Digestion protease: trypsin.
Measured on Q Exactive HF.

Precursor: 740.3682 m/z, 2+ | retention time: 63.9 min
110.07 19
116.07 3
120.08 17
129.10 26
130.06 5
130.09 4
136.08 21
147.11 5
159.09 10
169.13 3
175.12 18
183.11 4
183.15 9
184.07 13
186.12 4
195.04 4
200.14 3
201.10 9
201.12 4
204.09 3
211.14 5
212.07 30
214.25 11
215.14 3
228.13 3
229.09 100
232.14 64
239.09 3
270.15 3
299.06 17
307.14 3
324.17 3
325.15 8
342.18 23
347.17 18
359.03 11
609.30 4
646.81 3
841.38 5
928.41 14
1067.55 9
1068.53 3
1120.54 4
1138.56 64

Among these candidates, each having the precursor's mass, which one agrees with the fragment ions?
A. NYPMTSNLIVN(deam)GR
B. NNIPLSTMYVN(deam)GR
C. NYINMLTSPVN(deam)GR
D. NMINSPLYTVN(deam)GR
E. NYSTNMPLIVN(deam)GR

Chosen: B (NNIPLSTMYVN(deam)GR).

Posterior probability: 99%
Peak labels:
Y immonium	136.08
y(1)	175.12
int(LS-H2O)	183.11
int(IP-CO)	183.15
int(NI-CO)	200.14
a(2)	201.10
int(LS)	201.12
int(IP)	211.14
b(2)-NH3	212.07
int(NI)	228.13
b(2)	229.09
y(2)	232.14
b(3)-H2O	324.17
b(3)-NH3	325.15
b(3)	342.18
y(3)	347.17
y(5)	609.30
y(7)	841.38
y(8)	928.41
y(10)-H2O	1120.54
y(10)	1138.56